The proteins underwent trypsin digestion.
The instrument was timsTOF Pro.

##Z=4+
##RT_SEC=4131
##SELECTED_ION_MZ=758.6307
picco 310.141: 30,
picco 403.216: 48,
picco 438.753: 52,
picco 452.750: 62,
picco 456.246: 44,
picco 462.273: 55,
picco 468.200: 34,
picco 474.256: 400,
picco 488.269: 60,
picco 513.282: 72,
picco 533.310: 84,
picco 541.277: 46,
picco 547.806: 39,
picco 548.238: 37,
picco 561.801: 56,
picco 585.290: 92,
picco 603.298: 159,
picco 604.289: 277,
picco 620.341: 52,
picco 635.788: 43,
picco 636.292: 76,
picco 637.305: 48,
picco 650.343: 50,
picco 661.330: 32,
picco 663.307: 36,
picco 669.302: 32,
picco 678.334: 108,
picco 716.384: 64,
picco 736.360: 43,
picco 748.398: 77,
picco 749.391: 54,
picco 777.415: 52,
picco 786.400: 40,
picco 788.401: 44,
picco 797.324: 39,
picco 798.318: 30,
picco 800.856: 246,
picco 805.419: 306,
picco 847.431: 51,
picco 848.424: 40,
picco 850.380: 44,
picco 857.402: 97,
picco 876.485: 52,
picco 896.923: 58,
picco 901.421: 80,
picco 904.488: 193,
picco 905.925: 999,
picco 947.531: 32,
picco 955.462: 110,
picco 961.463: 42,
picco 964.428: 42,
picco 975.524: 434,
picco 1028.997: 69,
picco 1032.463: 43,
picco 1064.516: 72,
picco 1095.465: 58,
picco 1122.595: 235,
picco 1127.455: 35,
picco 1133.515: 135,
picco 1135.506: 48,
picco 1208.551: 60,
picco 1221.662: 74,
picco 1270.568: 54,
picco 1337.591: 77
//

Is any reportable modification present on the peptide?
No, nothing to report.

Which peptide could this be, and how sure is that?
KIGYASQGVAFVPISGWHGDNMIEPTEK
Assignment confidence: 0.99
Lower-ranked matches: none found

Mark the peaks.
474.256 is y4, 603.298 is y5, 716.384 is y6, 847.431 is y7, 961.463 is y8, 1133.515 is y10, 1270.568 is y11, 635.788 is y11^2+, 800.856 is y14^2+, 857.402 is y15^2+, 905.925 is y16^2+, 604.289 is y16^3+, 955.462 is y17^2+, 637.305 is y17^3+, 1028.997 is y18^2+, 1064.516 is y19^2+, 462.273 is b4, 533.310 is b5, 620.341 is b6, 748.398 is b7, 805.419 is b8, 403.216 is b8^2+, 904.488 is b9, 452.750 is b9^2+, 975.524 is b10, 488.269 is b10^2+, 1122.595 is b11, 561.801 is b11^2+, 1221.662 is b12, 456.246 is y4-H2O, 585.290 is y5-H2O, 896.923 is y16-H2O^2+, 788.401 is b8-NH3, 947.531 is a10, 468.200 is internal-SGWH, 541.277 is internal-PISGW, 678.334 is internal-PISGWH

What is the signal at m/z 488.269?
What appears at m/z 488.269 is b10^2+, namely the first 10 residues (KIGYASQGVA), charge 2+.